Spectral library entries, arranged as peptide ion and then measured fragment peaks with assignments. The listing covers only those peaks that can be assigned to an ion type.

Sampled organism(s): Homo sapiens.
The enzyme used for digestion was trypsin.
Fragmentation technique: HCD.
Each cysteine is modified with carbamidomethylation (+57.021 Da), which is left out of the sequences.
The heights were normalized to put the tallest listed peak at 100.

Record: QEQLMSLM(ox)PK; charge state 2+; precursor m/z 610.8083
129.103 5 y1-H2O
147.113 6 y1
226.155 10 y2-H2O
230.114 5 a2
241.082 18 b2-NH3
244.166 62 y2
258.108 11 b2
327.201 4 y3-CH4SO
368.158 4 b3-H2O
369.141 100 b3-NH3
391.200 16 y3
482.225 24 b4-NH3
591.319 44 y5
601.802 27 precursor-H2O^2+
658.361 11 y6-CH4SO
722.356 26 y6
771.444 4 y7-CH4SO
835.439 12 y7
899.502 4 y8-CH4SO
963.493 5 y8
Match confidence: secure, 99%

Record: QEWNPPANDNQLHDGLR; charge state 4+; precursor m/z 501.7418
110.072 23 imm H
159.093 36 imm W
175.120 80 y1
240.100 18 b2-H2O
299.160 18 y5^2+
301.130 18 WN internal
345.227 100 y3
460.255 57 y4
476.755 18 y8^2+
482.911 16 y13^3+
483.244 18 y13^3+ iso1
540.223 49 b4-H2O
591.291 20 y10^2+
597.315 90 y5
618.297 14 y11-NH3^2+
626.808 21 y11^2+
666.827 15 y12-NH3^2+
675.336 25 y12^2+
710.400 52 y6
Match confidence: secure, 99%

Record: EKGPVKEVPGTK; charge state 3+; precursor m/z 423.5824
129.103 87 y1-H2O
130.087 5 y1-NH3
147.114 12 y1
155.082 14 GP internal
201.623 16 y4^2+
230.152 4 a2
240.136 23 b2-H2O
248.162 7 y2
256.131 10 PGT internal
297.158 7 b3-H2O
305.185 11 y3
357.217 4 VKE internal
371.216 4 y7-NH3^2+
375.712 16 b7-H2O^2+
379.727 8 y7^2+
384.226 15 y4-H2O
402.238 100 y4
417.577 49 precursor-H2O^3+
477.788 8 y9^2+
483.297 8 y5-H2O
493.281 27 b5-H2O
501.306 15 y5
506.299 36 y10^2+
511.293 5 b5
612.339 9 y6-H2O
630.351 26 y6
750.422 8 b7-H2O
758.449 12 y7
849.491 8 b8-H2O
857.518 4 y8
Match confidence: secure, 99%

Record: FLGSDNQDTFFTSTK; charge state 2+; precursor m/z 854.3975
120.081 61 imm F
129.102 8 y1-H2O
147.113 14 y1
233.165 100 a2
248.161 12 y2
261.160 36 b2
318.181 14 b3
335.193 27 y3
436.241 31 y4
583.309 29 y5
730.378 19 y6
780.862 6 y14^2+
831.425 22 y7
946.452 36 y8
1074.512 14 y9
1188.556 16 y10
1303.580 13 y11
1390.616 9 y12
1430.616 8 y13-NH3
1447.636 47 y13
Match confidence: secure, 99%

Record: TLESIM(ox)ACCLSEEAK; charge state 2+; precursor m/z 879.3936
102.055 9 imm E
129.102 31 y1-H2O
147.113 24 y1
187.144 100 a2
201.123 16 y2-NH3
215.139 72 b2
217.082 9 ES internal
218.150 24 y2
329.182 8 y3-H2O
344.181 21 b3
347.191 11 y3
348.159 5 SIM(ox) internal
413.203 24 b4-H2O
431.210 18 b4
476.237 9 y4
563.269 26 y5
836.386 17 y7
996.411 24 y8
1067.445 35 y9
1214.485 35 y10
Match confidence: secure, 99%

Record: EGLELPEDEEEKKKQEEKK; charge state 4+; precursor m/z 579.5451
129.102 30 y1-H2O
130.086 9 y1-NH3
147.112 13 y1
169.060 13 b2-H2O
199.107 16 PE-CO internal
215.138 16 LE-CO internal
227.102 15 PE internal
243.133 41 LE internal
275.207 12 y2
282.144 24 b3-H2O
342.129 12 PED internal
411.187 32 b4-H2O
591.966 100 y14^3+
629.661 8 y15^3+
643.343 11 y5-H2O
661.346 8 y5
716.882 9 y11^2+
765.392 9 y12-H2O^2+
765.879 11 y12-NH3^2+
774.398 26 y12^2+
789.445 10 y6
829.914 12 y13-H2O^2+
838.916 23 y13^2+
887.446 28 y14^2+
Match confidence: secure, 99%